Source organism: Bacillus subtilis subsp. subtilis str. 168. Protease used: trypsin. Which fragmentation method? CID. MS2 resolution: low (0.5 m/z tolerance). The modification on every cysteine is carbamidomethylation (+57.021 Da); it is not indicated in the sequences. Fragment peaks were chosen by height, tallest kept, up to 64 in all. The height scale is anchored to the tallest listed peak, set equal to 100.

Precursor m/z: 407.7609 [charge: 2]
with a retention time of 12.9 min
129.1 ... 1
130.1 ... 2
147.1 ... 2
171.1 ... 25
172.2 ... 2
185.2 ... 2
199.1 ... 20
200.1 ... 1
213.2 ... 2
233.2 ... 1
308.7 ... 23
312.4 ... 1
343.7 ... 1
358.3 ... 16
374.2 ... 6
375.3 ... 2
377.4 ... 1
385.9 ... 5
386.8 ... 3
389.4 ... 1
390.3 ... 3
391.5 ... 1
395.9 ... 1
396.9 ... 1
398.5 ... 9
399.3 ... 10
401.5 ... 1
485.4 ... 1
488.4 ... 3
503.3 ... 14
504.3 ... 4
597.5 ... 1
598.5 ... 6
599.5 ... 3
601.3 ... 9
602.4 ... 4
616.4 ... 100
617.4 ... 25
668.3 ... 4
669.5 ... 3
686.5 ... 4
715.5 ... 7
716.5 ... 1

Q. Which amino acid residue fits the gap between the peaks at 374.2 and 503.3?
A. A difference of 129.1 is observed; it matches glutamate (E), residue mass 129.0.

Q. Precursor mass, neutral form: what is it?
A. The m/z less the proton mass (1.00728), all multiplied by 2, is 813.507 Da.

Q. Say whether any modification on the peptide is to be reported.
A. None.

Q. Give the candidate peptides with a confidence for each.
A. VVLERAK (almost certain)

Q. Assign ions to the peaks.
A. 147.1 y1, 171.1 a2, 199.1 b2, 308.7 y5(2+), 358.3 y6(2+), 374.2 y3, 398.5 precursor-H2O(2+), 503.3 y4, 504.3 y4 iso1, 598.5 y5-H2O, 599.5 y5-H2O iso1, 616.4 y5, 617.4 y5 iso1, 668.3 b6, 715.5 y6, 716.5 y6 iso1

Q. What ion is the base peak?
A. Ion y5 is the peak at m/z 616.4: the last 5 residues (LERAK), charge 1+.

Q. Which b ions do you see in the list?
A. b2 and b6.